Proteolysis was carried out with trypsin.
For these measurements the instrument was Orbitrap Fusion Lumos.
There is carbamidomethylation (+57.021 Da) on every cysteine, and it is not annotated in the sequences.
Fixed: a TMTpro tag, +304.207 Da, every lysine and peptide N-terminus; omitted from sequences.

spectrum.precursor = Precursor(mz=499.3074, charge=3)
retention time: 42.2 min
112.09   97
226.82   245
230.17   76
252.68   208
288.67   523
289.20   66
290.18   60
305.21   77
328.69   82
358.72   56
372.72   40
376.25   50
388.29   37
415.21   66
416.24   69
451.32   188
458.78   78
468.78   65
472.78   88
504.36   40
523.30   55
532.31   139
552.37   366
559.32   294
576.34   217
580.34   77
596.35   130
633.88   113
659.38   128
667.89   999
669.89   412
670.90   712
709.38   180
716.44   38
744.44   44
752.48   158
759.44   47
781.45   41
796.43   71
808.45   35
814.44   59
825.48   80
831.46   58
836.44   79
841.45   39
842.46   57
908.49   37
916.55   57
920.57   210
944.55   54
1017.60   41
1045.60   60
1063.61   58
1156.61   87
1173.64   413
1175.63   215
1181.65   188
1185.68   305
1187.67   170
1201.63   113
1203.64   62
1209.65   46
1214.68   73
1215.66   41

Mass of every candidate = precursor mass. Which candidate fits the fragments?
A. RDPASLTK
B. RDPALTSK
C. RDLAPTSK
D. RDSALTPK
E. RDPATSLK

Candidate A, RDPASLTK.

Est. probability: 99%
Peak assignments: [(451.32, "y1+"), (552.37, "y2+"), (752.48, "y4+"), (920.57, "y6+"), (576.34, "b2+"), (288.67, "b2++"), (744.44, "b4+"), (372.72, "b4++"), (831.46, "b5+"), (416.24, "b5++"), (944.55, "b6+"), (472.78, "b6++"), (1045.60, "b7+"), (523.30, "b7++"), (1017.60, "y7-H2O+"), (559.32, "b2-NH3+"), (328.69, "b3-NH3++"), (814.44, "b5-NH3+"), (716.44, "a4+"), (916.55, "a6+"), (112.09, "immonium R-NH3"), (305.21, "cleaved tag")]